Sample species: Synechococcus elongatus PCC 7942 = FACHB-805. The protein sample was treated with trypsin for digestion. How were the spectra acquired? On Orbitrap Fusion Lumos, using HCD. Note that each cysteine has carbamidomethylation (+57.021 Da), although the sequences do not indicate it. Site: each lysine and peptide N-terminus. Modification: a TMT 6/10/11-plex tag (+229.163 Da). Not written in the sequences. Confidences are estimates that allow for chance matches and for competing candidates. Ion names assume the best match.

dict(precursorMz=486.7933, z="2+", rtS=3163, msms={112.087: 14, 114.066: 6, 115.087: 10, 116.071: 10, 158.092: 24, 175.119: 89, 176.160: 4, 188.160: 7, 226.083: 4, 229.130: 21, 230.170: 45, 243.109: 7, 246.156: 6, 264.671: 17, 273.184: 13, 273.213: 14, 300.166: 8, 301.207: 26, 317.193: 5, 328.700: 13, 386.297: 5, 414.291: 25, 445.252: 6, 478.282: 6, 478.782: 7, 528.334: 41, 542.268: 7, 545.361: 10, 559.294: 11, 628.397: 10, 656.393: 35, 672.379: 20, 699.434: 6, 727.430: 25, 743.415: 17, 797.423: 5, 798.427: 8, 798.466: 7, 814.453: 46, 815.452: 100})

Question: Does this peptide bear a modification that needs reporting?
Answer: No reportable modification.

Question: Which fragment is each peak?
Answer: 175.119: y1, 246.156: y2, 317.193: y3, 445.252: y4, 559.294: y5, 672.379: y6, 301.207: b1, 414.291: b2, 528.334: b3, 656.393: b4, 727.430: b5, 798.466: b6, 158.092: y1-NH3, 229.130: y2-NH3, 300.166: y3-NH3, 542.268: y5-NH3, 273.213: a1, 386.297: a2, 628.397: a4, 699.434: a5, 478.282: prec-NH3++, 243.109: internal NQ, 112.087: imm R-NH3, 230.170: cleaved tag, 478.782: prec-NH3++ isotope

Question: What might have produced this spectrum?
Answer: {"ALNQAAR": 0.99}

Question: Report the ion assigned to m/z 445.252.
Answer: The peak at m/z 445.252 comes from y4, that is, the last 4 residues (QAAR), charge 1+.